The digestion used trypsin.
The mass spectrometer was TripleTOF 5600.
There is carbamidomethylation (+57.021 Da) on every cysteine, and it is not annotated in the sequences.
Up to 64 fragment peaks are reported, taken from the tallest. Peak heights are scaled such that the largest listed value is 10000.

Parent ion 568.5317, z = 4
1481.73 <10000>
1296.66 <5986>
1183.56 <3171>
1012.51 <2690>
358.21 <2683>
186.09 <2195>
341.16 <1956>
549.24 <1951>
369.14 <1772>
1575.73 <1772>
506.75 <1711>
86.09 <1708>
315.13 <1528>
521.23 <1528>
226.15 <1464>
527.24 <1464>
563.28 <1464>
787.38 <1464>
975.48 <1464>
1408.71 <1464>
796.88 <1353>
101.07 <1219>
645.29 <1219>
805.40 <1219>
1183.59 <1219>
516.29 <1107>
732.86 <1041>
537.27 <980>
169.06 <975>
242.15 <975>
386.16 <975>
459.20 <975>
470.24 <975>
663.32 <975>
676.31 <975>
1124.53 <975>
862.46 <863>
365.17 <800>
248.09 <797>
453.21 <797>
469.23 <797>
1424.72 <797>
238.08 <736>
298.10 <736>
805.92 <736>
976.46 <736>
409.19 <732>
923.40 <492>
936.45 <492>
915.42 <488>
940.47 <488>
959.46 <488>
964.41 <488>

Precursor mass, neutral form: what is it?
A neutral mass of 2270.098 Da follows from (m/z − 1.00728) × 4.

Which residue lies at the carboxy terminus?
Lysine [K].

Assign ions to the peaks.
86.09 is Imm-L/I; 169.06 is b2-NH3; 186.09 is b2; 226.15 is int. PK; 298.10 is b3-NH3; 315.13 is b3; 358.21 is y3; 369.14 is b4-NH3; 386.16 is b4; 469.23 is y4-NH3; 506.75 is y9++; 527.24 is int. PKGED; 537.27 is y15+++; 549.24 is b5; 645.29 is b6-NH3; 732.86 is y14-NH3++; 796.88 is y15-NH3++; 805.40 is y15++; 1012.51 is y9; 1183.56 is y11; 1296.66 is y12; 1424.72 is y13; 1481.73 is y14

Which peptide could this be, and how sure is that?
ANEAYLQGQLGNPKGEDQPNK
How sure: 99%

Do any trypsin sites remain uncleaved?
Yes, 1: after K14.

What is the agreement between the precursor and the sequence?
Using the theoretical m/z of 568.5305, one obtains an error of +2.2 ppm.